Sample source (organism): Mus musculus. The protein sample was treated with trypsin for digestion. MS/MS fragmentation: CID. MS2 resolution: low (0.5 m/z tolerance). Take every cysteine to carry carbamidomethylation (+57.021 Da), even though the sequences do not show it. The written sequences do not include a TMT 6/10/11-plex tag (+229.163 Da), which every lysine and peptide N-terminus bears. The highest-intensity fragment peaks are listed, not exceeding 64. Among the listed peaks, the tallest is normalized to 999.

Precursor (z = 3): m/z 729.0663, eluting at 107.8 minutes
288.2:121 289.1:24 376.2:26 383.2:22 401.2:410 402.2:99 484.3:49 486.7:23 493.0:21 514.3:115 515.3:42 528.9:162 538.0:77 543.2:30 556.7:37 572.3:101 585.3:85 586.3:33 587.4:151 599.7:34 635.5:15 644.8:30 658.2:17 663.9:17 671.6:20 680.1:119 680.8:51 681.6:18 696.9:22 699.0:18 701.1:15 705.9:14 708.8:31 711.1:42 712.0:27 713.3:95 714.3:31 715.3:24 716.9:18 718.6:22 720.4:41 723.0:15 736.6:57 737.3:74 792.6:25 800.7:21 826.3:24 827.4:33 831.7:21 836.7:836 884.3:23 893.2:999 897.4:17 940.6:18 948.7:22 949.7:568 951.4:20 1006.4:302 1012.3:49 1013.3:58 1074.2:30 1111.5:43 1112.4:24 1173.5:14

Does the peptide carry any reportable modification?
No, there is none to report.

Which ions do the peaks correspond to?
288.2: y2, 401.2: y3, 514.3: y4, 585.3: y5, 713.3: y6, 1111.5: y10, 572.3: b3, 1173.5: b9, 587.4: b9++, 644.8: b10++, 680.1: b11++, 836.7: b14++, 893.2: b15++, 949.7: b16++, 1006.4: b17++, 383.2: y3-H2O, 402.2: y3 iso1, 515.3: y4 iso1, 586.3: y5 iso1, 714.3: y6 iso1, 1112.4: y10 iso1

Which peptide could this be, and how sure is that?
NLDPCSSAVDALQALLLR (confidence 99%)